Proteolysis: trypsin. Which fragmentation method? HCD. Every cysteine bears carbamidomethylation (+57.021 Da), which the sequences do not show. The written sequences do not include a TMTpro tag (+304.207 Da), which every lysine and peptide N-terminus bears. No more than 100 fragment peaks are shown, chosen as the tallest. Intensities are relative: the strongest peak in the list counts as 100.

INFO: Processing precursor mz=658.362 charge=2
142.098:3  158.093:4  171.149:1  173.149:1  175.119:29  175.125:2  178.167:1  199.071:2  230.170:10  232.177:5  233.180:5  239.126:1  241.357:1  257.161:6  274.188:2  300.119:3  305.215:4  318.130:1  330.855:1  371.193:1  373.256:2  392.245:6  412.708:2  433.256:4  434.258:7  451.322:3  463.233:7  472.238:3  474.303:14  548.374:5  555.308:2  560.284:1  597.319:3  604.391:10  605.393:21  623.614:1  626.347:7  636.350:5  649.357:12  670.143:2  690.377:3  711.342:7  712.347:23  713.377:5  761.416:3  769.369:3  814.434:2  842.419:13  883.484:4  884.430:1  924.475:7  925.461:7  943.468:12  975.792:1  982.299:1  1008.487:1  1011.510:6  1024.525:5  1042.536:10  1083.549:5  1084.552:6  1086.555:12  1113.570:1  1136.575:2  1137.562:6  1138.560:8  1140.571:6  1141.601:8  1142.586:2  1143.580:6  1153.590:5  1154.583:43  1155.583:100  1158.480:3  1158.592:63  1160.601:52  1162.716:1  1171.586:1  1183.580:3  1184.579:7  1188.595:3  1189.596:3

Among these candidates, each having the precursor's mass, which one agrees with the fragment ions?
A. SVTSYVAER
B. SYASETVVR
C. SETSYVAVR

Option B. Match counts for b and y ions: 4 for A, 15 for B and 6 for C.

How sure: firm, 99%
Fragment annotation: y(1) at 175.119, y(2) at 274.188, y(3) at 373.256, y(4) at 474.303, y(6) at 690.377, y(7) at 761.416, y(8) at 924.475, b(1) at 392.245, b(2) at 555.308, b(3) at 626.347, b(4) at 713.377, b(5) at 842.419, b(6) at 943.468, b(7) at 1042.536, b(8) at 1141.601, y(1)-NH3 at 158.093, y(2)-NH3 at 257.161, b(6)-H2O at 925.461, b(7)-H2O at 1024.525, prec-H2O++ at 649.357, SET-H2O internal at 300.119, SET internal at 318.130, tag ion at 305.215